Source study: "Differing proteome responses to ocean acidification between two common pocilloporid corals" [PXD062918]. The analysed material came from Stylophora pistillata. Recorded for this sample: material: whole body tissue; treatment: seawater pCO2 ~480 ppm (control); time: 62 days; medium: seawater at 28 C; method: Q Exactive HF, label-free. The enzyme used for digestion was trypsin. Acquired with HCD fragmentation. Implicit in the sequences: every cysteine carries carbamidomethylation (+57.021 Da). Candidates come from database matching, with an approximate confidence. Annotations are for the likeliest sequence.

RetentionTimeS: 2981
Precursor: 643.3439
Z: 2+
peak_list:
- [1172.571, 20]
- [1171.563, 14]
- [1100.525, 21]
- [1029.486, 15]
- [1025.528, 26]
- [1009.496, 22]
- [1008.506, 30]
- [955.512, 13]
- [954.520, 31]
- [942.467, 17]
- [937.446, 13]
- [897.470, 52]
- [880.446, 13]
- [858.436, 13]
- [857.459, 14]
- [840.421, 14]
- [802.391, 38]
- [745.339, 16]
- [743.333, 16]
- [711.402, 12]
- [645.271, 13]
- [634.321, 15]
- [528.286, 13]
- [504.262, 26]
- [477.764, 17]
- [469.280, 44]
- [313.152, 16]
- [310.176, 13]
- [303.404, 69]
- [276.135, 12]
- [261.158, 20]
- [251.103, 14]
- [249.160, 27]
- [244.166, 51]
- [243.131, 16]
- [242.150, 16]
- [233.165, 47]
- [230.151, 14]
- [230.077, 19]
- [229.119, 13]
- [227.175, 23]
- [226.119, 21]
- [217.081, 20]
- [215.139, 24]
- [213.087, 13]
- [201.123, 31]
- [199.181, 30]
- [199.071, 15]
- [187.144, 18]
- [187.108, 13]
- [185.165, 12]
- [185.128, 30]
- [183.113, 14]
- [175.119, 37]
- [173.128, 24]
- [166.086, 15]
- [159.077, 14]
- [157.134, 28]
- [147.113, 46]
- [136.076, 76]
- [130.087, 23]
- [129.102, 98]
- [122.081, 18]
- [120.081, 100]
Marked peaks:
* 147.11 = y1
* 244.17 = y2
* 469.28 = y4
* 711.40 = y6
* 897.47 = y8
* 1025.53 = y9
* 261.16 = b2
* 129.10 = y1-H2O
* 130.09 = y1-NH3
* 880.45 = y8-NH3
* 1008.51 = y9-NH3
* 504.26 = y9-H2O²⁺
* 233.17 = a2
* 120.08 = imm. F
Proposed sequence: IFQGEELPQPK
Estimated probability: 0.99
Modifications: none | Molecular formula: C59H92N14O18 | Error: +1.4 ppm | Matched intensity: 36% | Source protein: Atlastin-1 (ATL1, A0A2B4R858) | Position in protein: 257-267 | Protein's organism: Stylophora pistillata | Observed mass: 1284.673 Da | Stretches of unproven order: I1-F2, G4-E5, E6-L7, P8-Q9